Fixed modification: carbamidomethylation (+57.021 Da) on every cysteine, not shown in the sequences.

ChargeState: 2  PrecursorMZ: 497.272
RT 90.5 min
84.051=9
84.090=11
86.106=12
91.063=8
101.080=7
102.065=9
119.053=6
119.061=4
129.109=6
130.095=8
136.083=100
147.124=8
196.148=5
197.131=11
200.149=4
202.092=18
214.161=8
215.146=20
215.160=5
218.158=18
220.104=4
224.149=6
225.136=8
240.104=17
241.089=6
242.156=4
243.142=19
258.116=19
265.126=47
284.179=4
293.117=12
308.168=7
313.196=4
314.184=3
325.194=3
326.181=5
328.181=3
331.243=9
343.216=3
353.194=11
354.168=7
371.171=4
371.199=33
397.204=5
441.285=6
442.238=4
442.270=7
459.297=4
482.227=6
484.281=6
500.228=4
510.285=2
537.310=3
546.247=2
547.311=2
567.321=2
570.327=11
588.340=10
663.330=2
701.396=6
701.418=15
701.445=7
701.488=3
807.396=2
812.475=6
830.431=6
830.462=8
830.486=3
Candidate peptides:
* YELEQIAK [90%]
Modifications: none
Formula: C45H72N10O15
Calculated monoisotopic mass: 992.5179 Da
Source protein: Homoserine dehydrogenase (hom, Q9ZL20)
Species: Helicobacter pylori
Residues the ladder does not order: I6-K8
Annotation:
* 293.117 = b2
* 331.243 = y3
* 441.285 = y4-H2O
* 442.270 = y4-NH3
* 459.297 = y4
* 570.327 = y5-H2O
* 588.340 = y5
* 701.418 = y6
* 830.462 = y7

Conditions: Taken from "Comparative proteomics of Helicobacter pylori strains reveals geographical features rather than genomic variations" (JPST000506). Sample conditions: organism: Helicobacter pylori. Digestion was done with trypsin.